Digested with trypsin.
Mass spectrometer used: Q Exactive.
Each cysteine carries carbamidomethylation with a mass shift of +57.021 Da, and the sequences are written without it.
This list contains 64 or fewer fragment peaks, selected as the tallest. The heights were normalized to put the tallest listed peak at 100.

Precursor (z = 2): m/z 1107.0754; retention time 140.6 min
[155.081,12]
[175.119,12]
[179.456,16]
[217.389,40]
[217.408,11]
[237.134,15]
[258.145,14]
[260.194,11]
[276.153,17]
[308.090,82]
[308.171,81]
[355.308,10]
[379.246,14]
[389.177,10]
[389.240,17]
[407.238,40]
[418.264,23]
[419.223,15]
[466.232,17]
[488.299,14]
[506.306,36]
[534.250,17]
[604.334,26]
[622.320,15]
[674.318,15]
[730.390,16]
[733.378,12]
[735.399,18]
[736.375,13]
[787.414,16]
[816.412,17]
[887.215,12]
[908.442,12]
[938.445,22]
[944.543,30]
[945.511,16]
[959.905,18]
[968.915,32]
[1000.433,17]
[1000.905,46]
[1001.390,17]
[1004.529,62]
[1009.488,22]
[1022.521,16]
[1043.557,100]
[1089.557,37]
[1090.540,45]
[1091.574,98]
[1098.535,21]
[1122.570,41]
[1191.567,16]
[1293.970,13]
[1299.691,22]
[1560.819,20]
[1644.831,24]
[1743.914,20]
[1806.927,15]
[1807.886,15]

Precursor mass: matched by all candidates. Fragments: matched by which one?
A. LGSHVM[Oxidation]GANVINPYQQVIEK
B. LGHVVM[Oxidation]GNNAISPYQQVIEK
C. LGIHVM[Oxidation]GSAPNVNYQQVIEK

Answer: B
Ion types: b and y; matched: 5 for A, 13 for B and 3 for C.

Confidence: firm, 99%
Interpreted peaks: {"y(2)-H2O": 258.145, "y(2)": 276.153, "b(3)": 308.171, "a(4)": 379.246, "y(3)": 389.240, "b(4)": 407.238, "y(4)": 488.299, "b(5)": 506.306, "b(9)": 938.445, "y(8)": 1004.529, "b(10)": 1009.488, "y(9)": 1091.574, "b(11)": 1122.570, "y(14)": 1560.819, "y(16)": 1806.927, "b(17)-NH3": 1807.886}